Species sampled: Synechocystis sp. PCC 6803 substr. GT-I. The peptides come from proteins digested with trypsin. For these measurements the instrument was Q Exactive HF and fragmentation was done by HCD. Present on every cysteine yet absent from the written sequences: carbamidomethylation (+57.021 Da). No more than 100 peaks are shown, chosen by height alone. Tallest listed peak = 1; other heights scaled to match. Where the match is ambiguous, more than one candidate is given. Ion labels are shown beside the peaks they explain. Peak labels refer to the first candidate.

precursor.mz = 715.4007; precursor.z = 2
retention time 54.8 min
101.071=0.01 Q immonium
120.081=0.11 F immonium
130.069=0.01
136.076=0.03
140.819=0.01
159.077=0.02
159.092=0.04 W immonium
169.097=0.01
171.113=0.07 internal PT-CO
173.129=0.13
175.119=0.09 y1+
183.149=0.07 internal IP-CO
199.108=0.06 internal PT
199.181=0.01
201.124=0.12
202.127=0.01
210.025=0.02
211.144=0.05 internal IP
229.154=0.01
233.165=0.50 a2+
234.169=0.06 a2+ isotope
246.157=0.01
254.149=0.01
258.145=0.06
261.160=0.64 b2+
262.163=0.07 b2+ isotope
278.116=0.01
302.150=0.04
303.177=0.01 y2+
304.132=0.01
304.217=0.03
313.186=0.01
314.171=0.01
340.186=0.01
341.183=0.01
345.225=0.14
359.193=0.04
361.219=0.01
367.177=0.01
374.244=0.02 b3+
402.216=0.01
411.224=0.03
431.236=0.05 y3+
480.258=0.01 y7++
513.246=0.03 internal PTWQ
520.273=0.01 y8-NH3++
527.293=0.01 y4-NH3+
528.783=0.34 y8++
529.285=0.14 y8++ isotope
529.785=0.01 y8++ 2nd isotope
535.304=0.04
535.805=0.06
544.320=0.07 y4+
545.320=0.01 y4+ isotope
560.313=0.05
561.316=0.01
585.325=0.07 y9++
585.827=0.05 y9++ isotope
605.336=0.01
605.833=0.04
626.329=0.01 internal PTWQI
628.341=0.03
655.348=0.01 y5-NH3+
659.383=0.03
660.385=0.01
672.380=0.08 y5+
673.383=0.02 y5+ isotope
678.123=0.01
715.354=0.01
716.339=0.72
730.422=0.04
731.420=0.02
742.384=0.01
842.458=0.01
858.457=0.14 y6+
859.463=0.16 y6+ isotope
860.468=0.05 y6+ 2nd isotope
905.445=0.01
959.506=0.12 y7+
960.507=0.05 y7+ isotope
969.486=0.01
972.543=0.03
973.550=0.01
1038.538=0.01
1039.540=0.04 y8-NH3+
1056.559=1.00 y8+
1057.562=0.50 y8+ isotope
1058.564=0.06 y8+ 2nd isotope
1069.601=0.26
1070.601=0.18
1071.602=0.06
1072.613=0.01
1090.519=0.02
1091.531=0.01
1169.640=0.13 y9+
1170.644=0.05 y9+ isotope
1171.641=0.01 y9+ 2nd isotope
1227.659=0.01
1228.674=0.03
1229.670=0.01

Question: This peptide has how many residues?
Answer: The peptide has 11 residues.

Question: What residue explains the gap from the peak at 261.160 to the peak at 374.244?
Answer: They sit 113.084 apart, and that matches leucine or isoleucine (L/I) (residue mass 113.084).

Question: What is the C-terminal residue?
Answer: Residue: arginine (R).

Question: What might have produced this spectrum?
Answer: FIIPTWQIQQR
Estimated confidence: firm

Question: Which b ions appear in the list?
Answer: b2 and b3.

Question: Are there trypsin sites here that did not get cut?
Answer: It has none.

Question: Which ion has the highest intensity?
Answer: m/z: 1056.559 | Ion: y8+ | Description: the last 8 residues (PTWQIQQR), charge 1+